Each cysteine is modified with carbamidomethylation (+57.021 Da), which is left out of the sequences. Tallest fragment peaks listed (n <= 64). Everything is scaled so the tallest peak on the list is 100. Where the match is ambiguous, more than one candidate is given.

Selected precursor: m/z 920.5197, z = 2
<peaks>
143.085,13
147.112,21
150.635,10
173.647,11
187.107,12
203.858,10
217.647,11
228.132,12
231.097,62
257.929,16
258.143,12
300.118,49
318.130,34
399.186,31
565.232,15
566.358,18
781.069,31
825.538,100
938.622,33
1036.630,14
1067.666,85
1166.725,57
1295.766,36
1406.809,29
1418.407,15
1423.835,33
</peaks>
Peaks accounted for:
147.112 → y(1)
825.538 → y(7)
938.622 → y(8)
1067.666 → y(9)
1166.725 → y(10)
1295.766 → y(11)
1423.835 → y(12)
231.097 → b(2)
318.130 → b(3)
258.143 → y(2)-H2O
1406.809 → y(12)-NH3
300.118 → b(3)-H2O
399.186 → b(4)-H2O
187.107 → SV internal
228.132 → VQ internal
Leading candidate: TESVQEVELPLLLIEK
Match probability: 99%
Mods: none; Calculated monoisotopic mass: 1839.0241 Da; Error: +0.4 ppm; Matched intensity: 79%; Cleavages seen: 9 of 15; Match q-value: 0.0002; From protein: Candidate alpha glycosidase Glycoside hydrolase family 13 (Fjoh_1398, A5FK35); Stretches of unproven order: T1-E2, P10-E15

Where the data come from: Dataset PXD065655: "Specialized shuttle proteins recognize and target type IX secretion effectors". Organism: Flavobacterium johnsoniae. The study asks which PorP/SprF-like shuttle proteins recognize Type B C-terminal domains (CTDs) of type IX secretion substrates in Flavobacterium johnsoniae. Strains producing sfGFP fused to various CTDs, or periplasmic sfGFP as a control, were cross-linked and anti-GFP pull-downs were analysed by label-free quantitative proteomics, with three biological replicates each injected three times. The sample: strain: CJ1827 (streptomycin-resistant derivative of ATCC 17061); material: cell lysate; medium: Casitone Yeast Extract (CYE); extract: anti-GFP co-immunoprecipitation after DSSO cross-linking. Proteins were subjected to digestion with trypsin. Mass spectrometer used: Q Exactive Plus. Processing: isotope clusters collapsed and converted to charge 1; other peaks left as measured.